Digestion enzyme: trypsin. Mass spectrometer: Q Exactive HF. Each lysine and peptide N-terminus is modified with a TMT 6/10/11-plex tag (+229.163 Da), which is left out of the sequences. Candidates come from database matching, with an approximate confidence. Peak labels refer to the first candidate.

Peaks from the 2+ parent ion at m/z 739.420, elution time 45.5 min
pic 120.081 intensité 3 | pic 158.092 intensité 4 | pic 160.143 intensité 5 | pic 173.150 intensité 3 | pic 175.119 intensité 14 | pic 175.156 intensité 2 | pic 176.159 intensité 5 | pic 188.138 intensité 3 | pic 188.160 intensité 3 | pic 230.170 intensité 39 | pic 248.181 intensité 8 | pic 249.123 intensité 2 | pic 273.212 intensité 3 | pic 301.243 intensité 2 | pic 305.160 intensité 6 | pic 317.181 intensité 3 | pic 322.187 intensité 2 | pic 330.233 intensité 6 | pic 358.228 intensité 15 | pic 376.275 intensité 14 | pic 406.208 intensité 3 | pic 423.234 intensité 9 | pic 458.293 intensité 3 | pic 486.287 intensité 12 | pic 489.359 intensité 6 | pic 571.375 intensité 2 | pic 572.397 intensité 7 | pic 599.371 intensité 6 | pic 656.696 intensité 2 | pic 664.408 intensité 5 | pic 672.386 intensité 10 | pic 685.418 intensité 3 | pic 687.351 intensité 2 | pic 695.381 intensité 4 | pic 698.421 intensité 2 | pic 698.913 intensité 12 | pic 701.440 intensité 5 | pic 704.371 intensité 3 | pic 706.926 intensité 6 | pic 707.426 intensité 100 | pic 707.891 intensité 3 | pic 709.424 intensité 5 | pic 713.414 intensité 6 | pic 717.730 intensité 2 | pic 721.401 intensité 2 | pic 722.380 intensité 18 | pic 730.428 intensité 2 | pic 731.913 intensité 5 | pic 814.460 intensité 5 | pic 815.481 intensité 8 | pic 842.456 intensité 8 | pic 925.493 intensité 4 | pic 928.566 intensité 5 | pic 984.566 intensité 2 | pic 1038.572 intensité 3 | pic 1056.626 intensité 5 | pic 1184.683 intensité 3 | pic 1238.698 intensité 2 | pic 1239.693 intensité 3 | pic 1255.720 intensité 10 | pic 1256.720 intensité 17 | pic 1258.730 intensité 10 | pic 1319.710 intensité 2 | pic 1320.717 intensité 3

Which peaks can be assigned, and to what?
{"y1": 376.275, "y2": 489.359, "b1": 358.228, "b2": 486.287, "b3": 599.371, "b4": 713.414, "b5": 842.456, "y3-CH4SO": 572.397, "y4-CH4SO": 701.440, "y5-CH4SO": 815.481, "y6-CH4SO": 928.566, "y7-CH4SO": 1056.626, "b6-CH4SO": 925.493, "b7-CH4SO": 1038.572, "a1": 330.233, "a2": 458.293, "a3": 571.375, "a4": 685.418, "a5": 814.460, "parent-CH4SO 2+": 707.426, "whole tag": 230.170}

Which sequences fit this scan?
QQLNEM[Oxidation]LK - 0.99